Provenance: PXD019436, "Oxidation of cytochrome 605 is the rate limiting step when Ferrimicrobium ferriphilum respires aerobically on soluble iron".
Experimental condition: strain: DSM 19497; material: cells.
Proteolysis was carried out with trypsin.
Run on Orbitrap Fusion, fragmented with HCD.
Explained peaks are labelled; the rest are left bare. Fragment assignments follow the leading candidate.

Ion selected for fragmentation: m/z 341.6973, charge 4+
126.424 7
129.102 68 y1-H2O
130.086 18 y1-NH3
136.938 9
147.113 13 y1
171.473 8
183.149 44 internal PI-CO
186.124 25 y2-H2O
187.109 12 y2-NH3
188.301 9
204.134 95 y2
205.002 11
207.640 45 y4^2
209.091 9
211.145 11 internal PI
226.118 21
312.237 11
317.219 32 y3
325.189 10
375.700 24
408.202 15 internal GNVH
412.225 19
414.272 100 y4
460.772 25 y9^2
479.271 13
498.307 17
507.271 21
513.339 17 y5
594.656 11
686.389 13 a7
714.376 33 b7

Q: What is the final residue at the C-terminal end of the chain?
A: Lysine, symbol K.

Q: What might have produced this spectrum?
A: TDKVGNVHVPIGK (confidence 0.99)

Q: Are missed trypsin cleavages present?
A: Missed sites: 1, after K3.

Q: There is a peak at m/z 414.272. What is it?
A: The identity of the m/z 414.272 peak is y4: the last 4 residues (PIGK), charge 1+.

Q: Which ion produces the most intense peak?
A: m/z 414.272, ion y4, the last 4 residues (PIGK), charge 1+.

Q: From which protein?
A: Large ribosomal subunit protein uL1 (rplA, A0A0D8FYQ8), residues 163 to 175.